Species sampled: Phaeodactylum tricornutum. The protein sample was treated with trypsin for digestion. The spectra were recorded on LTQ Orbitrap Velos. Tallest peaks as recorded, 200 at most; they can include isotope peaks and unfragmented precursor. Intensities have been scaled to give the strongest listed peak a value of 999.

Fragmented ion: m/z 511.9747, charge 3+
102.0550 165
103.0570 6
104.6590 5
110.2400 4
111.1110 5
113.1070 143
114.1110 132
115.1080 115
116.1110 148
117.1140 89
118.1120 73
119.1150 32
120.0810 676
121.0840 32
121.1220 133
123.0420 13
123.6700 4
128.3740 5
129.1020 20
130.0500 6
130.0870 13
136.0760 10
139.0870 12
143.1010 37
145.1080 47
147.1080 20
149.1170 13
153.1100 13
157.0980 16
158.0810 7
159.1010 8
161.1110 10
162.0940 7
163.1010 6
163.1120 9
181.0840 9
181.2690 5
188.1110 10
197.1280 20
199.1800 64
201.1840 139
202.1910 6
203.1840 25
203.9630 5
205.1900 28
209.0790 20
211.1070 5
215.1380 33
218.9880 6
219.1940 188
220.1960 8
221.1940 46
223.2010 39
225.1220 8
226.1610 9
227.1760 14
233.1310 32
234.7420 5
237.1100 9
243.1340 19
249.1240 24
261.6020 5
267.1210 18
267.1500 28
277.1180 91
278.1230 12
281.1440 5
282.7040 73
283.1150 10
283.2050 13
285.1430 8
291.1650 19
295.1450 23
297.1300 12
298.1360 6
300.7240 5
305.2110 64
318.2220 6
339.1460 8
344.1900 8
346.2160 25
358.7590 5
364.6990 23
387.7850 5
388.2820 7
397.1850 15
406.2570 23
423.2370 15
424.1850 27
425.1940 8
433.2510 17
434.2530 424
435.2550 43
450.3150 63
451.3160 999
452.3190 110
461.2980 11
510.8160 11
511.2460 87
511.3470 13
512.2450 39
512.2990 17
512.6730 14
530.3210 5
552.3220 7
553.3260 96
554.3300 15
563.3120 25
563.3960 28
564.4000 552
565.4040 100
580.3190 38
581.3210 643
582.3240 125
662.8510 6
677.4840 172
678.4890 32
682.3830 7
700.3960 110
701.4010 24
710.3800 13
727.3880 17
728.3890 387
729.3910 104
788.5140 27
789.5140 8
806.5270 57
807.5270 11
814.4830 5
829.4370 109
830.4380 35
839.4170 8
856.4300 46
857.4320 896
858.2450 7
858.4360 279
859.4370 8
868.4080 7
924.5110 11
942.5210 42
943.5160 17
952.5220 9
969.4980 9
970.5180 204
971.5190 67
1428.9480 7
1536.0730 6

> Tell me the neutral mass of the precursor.
Evaluating 3 × (m/z − 1.00728) gives 1532.902 Da.

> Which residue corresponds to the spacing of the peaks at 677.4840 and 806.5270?
Between the peaks lies a gap of 129.0430, matching glutamate (E), for which the residue mass is 129.0426.

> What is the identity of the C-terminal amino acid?
Lysine [K].

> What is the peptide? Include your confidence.
[+304.2054]-EFFELLK[+304.2054]
Chance of being right: 0.99

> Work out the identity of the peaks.
| m/z | ion |
|---|---|
| 102.06 | imm. E |
| 103.06 | imm. E M+1 |
| 113.11 | reporter |
| 114.11 | reporter |
| 115.11 | reporter |
| 116.11 | reporter |
| 117.11 | reporter |
| 118.11 | reporter |
| 119.12 | reporter |
| 121.12 | reporter |
| 199.18 | LL-CO internal |
| 215.14 | EL-CO internal |
| 225.12 | EL-H2O internal |
| 226.16 | y1²⁺ |
| 227.18 | LL internal |
| 243.13 | EL internal |
| 249.12 | FE-CO internal |
| 267.15 | FF-CO internal |
| 277.12 | FE internal |
| 278.12 | FE internal M+1 |
| 282.70 | y2²⁺ |
| 283.21 | y2²⁺ M+1 |
| 295.15 | FF internal |
| 305.21 | intact tag |
| 406.26 | a1 |
| 424.19 | FFE internal |
| 434.25 | b1 |
| 435.26 | b1 M+1 |
| 451.32 | y1 |
| 452.32 | y1 M+1 |
| 553.33 | a2 |
| 554.33 | a2 M+1 |
| 563.31 | b2-H2O |
| 564.40 | y2 |
| 565.40 | y2 M+1 |
| 581.32 | b2 |
| 582.32 | b2 M+1 |
| 677.48 | y3 |
| 678.49 | y3 M+1 |
| 700.40 | a3 |
| 701.40 | a3 M+1 |
| 710.38 | b3-H2O |
| 728.39 | b3 |
| 729.39 | b3 M+1 |
| 788.51 | y4-H2O |
| 789.51 | y4-H2O M+1 |
| 806.53 | y4 |
| 807.53 | y4 M+1 |
| 829.44 | a4 |
| 830.44 | a4 M+1 |
| 839.42 | b4-H2O |
| 857.43 | b4 |
| 858.44 | b4 M+1 |
| 859.44 | b4 M+2 |
| 942.52 | a5 |
| 943.52 | a5 M+1 |
| 970.52 | b5 |
| 971.52 | b5 M+1 |

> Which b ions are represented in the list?
b1, b2, b3, b4 and b5.